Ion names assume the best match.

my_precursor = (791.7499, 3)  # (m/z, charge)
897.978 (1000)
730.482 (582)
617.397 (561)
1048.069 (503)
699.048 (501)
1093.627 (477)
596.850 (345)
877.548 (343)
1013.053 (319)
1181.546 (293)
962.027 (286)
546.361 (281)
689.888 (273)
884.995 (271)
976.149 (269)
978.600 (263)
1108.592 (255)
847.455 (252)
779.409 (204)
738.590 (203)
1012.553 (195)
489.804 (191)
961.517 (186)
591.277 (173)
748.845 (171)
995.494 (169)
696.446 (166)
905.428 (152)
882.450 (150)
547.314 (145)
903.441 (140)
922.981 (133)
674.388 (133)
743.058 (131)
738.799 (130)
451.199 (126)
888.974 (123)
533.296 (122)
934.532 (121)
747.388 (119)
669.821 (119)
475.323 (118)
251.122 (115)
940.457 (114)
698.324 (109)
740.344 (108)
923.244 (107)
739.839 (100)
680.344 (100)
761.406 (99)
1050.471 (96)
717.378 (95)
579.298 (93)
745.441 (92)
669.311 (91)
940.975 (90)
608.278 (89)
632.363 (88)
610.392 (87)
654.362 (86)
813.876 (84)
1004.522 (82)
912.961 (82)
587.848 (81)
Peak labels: 251.122 (a2), 451.199 (b4), 475.323 (y4), 489.804 (y9²⁺), 546.361 (y5), 547.314 (y10²⁺), 579.298 (b5), 587.848 (y11-H2O²⁺), 591.277 (b11²⁺), 596.850 (y11²⁺), 617.397 (y6), 654.362 (y12²⁺), 680.344 (b6), 689.888 (y13²⁺), 698.324 (b13²⁺), 699.048 (y20³⁺), 730.482 (y7), 739.839 (b14-H2O²⁺), 740.344 (b14-NH3²⁺), 747.388 (y14²⁺), 748.845 (b14²⁺), 761.406 (b7-H2O), 779.409 (b7), 813.876 (b15-NH3²⁺), 847.455 (y16²⁺), 877.548 (y8), 888.974 (y17-H2O²⁺), 897.978 (y17²⁺), 905.428 (b17-H2O²⁺), 962.027 (y18²⁺), 978.600 (y9), 995.494 (b9), 1012.553 (y19²⁺), 1013.053 (y19²⁺+i), 1048.069 (y20²⁺), 1093.627 (y10), 1181.546 (b11)
Call: FMATKTVTDADVDTFIAALSKK
Assignment confidence: firm
Other possibilities: none close
Mods: none
Molecular formula: C106H173N25O34S
Theoretical neutral mass: 2372.2297 Da
Precursor error: -0.8 ppm
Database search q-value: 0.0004
Observed mass: 2372.228 Da

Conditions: The sample: organism: acid mine drainage microbial community; material: biofilm; time: time point 0; setting: laboratory bioreactor, 40 °C, aerobic. Protease: trypsin. Spectra were recorded on LTQ Orbitrap Velos using CID fragmentation.